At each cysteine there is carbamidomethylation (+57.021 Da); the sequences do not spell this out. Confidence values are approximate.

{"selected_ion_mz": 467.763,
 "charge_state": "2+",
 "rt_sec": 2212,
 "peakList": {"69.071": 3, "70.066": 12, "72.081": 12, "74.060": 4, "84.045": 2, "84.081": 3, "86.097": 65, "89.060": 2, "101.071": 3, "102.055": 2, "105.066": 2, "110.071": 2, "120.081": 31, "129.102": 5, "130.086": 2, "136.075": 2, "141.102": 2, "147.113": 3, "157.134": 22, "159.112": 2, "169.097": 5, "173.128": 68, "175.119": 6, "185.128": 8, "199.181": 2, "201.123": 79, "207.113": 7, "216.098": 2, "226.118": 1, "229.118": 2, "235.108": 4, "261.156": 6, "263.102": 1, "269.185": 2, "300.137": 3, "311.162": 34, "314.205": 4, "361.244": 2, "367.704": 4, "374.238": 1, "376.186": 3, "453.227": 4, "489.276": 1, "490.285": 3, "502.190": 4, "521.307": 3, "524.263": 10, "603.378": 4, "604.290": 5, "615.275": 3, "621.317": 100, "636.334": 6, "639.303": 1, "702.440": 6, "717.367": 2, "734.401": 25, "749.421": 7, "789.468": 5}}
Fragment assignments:
m/z 70.066: imm. P
m/z 72.081: imm. V
m/z 74.060: a1+
m/z 86.097: imm. L/I
m/z 120.081: imm. F
m/z 141.102: int(PA-CO)
m/z 169.097: int(PA)
m/z 173.128: a2+
m/z 175.119: y1+
m/z 201.123: b2+
m/z 300.137: int(PAM)
m/z 311.162: y5++
m/z 314.205: b3+
m/z 367.704: y6++
m/z 453.227: y3+
m/z 524.263: y4+
m/z 604.290: y5-NH3+
m/z 621.317: y5+
m/z 717.367: y6-NH3+
m/z 734.401: y6+
Shortlist:
1) TVIPAMFR (prob. 0.99)
Backbone bonds with an ion: 5 of 7 | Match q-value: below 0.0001 | Organism: Nezara viridula | Measured neutral mass: 933.511 Da

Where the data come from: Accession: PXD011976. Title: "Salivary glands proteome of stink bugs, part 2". This sample is of Nezara viridula origin. Conditions of this sample: material: salivary glands; sex and stage: mature female; extract: soluble protein extract, trypsin digest. The sample was digested using trypsin. MS instrument: Q Exactive Plus.